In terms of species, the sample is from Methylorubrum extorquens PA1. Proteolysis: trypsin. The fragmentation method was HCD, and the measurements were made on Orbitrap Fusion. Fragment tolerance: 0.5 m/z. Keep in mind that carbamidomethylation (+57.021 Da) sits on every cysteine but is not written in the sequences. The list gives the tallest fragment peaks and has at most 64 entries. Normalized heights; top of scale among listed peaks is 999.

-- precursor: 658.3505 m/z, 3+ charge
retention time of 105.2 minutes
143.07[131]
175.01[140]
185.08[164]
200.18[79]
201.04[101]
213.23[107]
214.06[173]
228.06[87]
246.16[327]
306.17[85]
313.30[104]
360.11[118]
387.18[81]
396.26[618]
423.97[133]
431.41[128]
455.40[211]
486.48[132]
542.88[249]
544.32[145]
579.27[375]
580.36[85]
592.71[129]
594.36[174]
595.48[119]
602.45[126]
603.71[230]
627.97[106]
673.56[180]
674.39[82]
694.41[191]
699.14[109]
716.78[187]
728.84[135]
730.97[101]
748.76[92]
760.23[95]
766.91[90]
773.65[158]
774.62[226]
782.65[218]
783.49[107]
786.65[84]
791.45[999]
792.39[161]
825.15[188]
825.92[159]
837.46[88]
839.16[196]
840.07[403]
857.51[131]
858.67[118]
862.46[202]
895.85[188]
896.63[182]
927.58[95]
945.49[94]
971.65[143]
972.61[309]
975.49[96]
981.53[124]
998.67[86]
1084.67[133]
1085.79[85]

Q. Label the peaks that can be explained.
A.
- 175.01: y1+ or a2+
- 185.08: b2-H2O+
- 306.17: y2+
- 396.26: y7++
- 579.27: y5+
- 580.36: y5+ M+1
- 694.41: y6+
- 791.45: y7+
- 792.39: y7+ M+1
- 862.46: y8+
- 927.58: b9+
- 975.49: y9+
- 998.67: b10+

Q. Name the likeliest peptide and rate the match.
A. TTLINLLTGALAPDSGEMR
Confidence: 99%

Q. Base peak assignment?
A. Ion y7+ is the peak at m/z 791.45: the last 7 residues (PDSGEMR), charge 1+.

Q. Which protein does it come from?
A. ATP-binding protein Uup (uup, A0AAX3W9Y0), residues 323 to 341; it is shared, with other genes numbering 1.